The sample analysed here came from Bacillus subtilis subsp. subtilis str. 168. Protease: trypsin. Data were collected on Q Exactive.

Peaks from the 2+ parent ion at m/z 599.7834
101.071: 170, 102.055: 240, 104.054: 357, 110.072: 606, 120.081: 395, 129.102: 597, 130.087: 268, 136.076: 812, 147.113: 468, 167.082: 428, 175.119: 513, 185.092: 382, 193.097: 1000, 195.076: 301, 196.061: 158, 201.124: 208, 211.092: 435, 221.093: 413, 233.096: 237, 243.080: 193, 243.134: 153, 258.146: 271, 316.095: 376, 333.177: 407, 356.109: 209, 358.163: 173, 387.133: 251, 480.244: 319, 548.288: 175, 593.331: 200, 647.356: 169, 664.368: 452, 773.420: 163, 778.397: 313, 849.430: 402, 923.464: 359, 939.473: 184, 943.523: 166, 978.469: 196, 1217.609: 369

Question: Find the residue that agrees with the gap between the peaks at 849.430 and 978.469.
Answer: Here the gap is 129.039, a match for glutamate (E) with its residue mass of 129.043.

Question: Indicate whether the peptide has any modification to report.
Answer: None to report.

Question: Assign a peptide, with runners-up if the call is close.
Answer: GYEAMVELMR
Posterior probability: 99%

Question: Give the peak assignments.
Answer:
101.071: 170 none, 102.055: 240 immonium E, 104.054: 357 immonium M, 110.072: 606 none, 120.081: 395 none, 129.102: 597 none, 130.087: 268 none, 136.076: 812 immonium Y, 147.113: 468 none, 167.082: 428 none, 175.119: 513 y1, 185.092: 382 none, 193.097: 1000 a2, 195.076: 301 none, 196.061: 158 none, 201.124: 208 none, 211.092: 435 none, 221.093: 413 b2, 233.096: 237 none, 243.080: 193 none, 243.134: 153 none, 258.146: 271 none, 316.095: 376 none, 333.177: 407 none, 356.109: 209 none, 358.163: 173 none, 387.133: 251 none, 480.244: 319 none, 548.288: 175 y4, 593.331: 200 none, 647.356: 169 y5, 664.368: 452 none, 773.420: 163 none, 778.397: 313 y6, 849.430: 402 y7, 923.464: 359 none, 939.473: 184 none, 943.523: 166 none, 978.469: 196 y8, 1217.609: 369 none

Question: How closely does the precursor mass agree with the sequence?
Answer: The calculated m/z is 599.7834, so the error is 0.0 ppm.

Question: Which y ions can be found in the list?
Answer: y1, y4, y5, y6, y7 and y8.

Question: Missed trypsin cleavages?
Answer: No site was missed.

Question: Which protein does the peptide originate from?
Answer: Octanoyl-[GcvH]:protein N-octanoyltransferase (lipL, P39648), residues 121 to 130.